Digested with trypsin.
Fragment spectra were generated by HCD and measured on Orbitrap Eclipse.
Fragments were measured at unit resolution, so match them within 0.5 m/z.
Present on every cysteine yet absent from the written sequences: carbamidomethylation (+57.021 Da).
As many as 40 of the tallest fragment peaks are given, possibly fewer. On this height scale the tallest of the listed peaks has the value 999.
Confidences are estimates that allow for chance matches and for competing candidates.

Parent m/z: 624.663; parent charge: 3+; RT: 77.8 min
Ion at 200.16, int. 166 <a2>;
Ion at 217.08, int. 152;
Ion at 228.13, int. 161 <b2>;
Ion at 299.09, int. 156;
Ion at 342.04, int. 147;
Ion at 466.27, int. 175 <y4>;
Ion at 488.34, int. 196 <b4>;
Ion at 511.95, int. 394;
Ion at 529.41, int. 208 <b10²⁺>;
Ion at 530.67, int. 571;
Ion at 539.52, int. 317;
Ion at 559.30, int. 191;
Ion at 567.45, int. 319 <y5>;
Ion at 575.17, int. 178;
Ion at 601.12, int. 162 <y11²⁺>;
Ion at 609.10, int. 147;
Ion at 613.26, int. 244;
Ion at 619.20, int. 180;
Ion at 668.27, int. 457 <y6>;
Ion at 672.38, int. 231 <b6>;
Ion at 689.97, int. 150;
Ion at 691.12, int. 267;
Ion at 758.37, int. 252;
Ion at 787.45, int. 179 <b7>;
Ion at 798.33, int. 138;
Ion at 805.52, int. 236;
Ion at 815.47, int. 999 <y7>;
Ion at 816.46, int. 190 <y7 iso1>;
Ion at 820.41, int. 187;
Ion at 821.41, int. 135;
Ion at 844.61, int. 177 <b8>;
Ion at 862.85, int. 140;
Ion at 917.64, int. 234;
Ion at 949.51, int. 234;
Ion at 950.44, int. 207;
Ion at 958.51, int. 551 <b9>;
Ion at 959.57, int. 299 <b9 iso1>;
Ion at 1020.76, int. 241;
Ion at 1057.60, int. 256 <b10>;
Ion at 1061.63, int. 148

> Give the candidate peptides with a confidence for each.
RAIFLADGNVFTTGFSR
Reliability: 0.99

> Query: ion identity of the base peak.
The ion at m/z 815.47 is y7, corresponding to the last 7 residues (FTTGFSR), charge 1+.

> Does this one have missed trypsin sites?
The peptide has 1, after R1.

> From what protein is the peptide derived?
Coronin-1C (Coro1c, Q9WUM4), residues 223 to 239.

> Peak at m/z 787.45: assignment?
What appears at m/z 787.45 is b7, namely the first 7 residues (RAIFLAD), charge 1+.